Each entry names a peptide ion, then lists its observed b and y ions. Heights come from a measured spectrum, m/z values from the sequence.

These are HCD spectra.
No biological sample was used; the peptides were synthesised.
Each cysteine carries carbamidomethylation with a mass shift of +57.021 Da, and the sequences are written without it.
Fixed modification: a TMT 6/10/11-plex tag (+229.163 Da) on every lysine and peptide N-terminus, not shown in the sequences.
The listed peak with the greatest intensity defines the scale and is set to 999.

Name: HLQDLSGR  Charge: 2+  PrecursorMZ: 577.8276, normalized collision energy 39
175.119 390 y1
232.140 60 y2
319.172 80 y3
362.203 440 b4^2
367.229 500 b1
432.257 999 y4
480.313 300 b2
547.283 130 y5
608.372 140 b3
675.342 190 y6
723.399 689 b4
788.426 559 y7
836.483 80 b5
923.515 60 b6

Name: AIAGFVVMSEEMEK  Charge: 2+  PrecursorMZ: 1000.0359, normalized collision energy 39
301.207 999 b1
376.276 619 y1
414.291 709 b2
485.328 410 b3
505.318 220 y2
542.350 410 b4
636.359 240 y3
689.418 500 b5
765.401 150 y4
788.487 410 b6
887.555 250 b7
894.444 80 y5
981.476 180 y6
1018.596 80 b8
1105.628 30 b9
1112.516 170 y7
1211.585 130 y8
1234.670 30 b10
1310.653 70 y9
1363.713 40 b11
1457.722 20 y10
1494.753 10 b12
1514.743 50 y11
1585.780 40 y12

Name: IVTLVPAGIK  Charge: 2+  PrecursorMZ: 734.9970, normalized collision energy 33
343.254 270 b1
376.276 170 y1
442.323 210 b2
489.360 20 y2
543.370 150 b3
546.381 80 y3
617.418 30 y4
656.454 330 b4
714.471 999 y5
755.523 609 b5
813.540 160 y6
923.613 20 b7
926.624 50 y7
980.634 10 b8
1027.671 100 y8
1093.718 20 b9
1126.740 90 y9

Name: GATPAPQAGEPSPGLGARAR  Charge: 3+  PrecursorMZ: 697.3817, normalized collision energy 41
175.119 100 y1
246.156 30 y2
287.192 50 b1
358.229 130 b2
399.241 240 y8^2
442.757 60 y9^2
459.276 410 b3
491.283 290 y10^2
530.316 40 y5
556.329 20 b4
584.315 20 y12^2
619.834 30 y13^2
627.366 999 b5
700.421 30 y7
732.389 90 y15^2
767.908 10 y16^2
797.474 100 y8
816.434 50 y17^2
852.478 60 b7
866.958 10 y18^2
884.506 30 y9
923.515 40 b8
958.513 20 b19^2
980.536 30 b9
981.559 160 y10
1109.579 50 b10
1167.623 20 y12
1238.660 20 y13

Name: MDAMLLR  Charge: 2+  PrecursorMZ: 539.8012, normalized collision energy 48
175.119 999 y1
288.203 90 y2
361.211 90 b1
401.287 30 y3
476.238 779 b2
547.275 689 b3
603.365 180 y5
678.315 190 b4
718.392 30 y6
791.399 20 b5

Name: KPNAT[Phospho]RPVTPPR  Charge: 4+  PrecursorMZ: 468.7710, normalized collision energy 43
175.119 619 y1
272.172 130 y2
294.218 519 b1^2
333.700 70 y6^2
369.224 519 y3
399.766 370 b3^2
411.751 90 y7^2
435.284 200 b4^2
468.271 490 b8^3
470.272 490 y4
569.341 170 y5
587.428 130 b1
666.393 999 y6

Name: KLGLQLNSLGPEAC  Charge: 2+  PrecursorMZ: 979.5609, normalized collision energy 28
179.048 130 y1
250.086 240 y2
379.128 20 y3
476.181 809 y4
533.202 999 y5
587.428 190 b1
613.405 170 b7^2
646.286 190 y6
656.921 400 b8^2
700.512 100 b2
713.463 599 b9^2
733.319 120 y7
741.974 669 b10^2
757.534 40 b3
790.500 30 b11^2
847.361 60 y8
855.022 789 b12^2
870.618 120 b4
890.540 739 b13^2
960.445 30 y9
998.676 140 b5
1088.504 10 y10
1111.760 110 b6
1225.803 160 b7
1312.835 140 b8
1425.919 260 b9
1482.941 190 b10